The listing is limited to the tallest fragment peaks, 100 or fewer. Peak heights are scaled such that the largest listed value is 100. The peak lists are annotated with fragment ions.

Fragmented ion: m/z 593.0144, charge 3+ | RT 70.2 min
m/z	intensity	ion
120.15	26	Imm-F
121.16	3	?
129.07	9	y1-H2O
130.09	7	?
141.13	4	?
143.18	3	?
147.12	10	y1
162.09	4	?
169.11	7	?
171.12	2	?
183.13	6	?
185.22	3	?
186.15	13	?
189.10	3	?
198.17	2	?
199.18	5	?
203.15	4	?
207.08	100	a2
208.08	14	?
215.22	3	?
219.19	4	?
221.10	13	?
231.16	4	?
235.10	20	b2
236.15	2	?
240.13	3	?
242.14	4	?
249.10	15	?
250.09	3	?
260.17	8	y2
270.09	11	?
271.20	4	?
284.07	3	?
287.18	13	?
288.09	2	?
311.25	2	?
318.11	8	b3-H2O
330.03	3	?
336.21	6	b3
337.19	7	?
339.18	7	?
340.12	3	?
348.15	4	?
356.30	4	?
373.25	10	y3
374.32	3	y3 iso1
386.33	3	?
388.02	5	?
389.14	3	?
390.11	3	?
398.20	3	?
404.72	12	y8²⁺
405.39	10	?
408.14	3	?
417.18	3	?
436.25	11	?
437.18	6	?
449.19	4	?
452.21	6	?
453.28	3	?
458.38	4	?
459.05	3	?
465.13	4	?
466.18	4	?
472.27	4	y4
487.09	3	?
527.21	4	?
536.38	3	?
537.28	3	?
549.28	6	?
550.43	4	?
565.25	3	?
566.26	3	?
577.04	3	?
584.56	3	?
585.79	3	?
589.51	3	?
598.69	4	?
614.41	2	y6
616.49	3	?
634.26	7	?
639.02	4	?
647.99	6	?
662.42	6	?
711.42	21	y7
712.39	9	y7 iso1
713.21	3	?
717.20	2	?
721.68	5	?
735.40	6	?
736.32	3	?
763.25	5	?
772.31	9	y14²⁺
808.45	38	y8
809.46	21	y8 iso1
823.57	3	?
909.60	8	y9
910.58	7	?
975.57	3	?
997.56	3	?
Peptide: SFTFVTK(cam)TPPAAVLLK
Reliability: moderate
Neutral mass: 1776.021 Da

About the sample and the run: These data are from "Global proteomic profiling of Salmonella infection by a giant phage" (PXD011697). The sample was sourced from Salmonella phage SPN3US. Sample conditions: material: cells; medium: M9CA medium with glucose. Enzyme: trypsin. The peptides were measured on Orbitrap Fusion Lumos. Fragment tolerance: 0.5 m/z.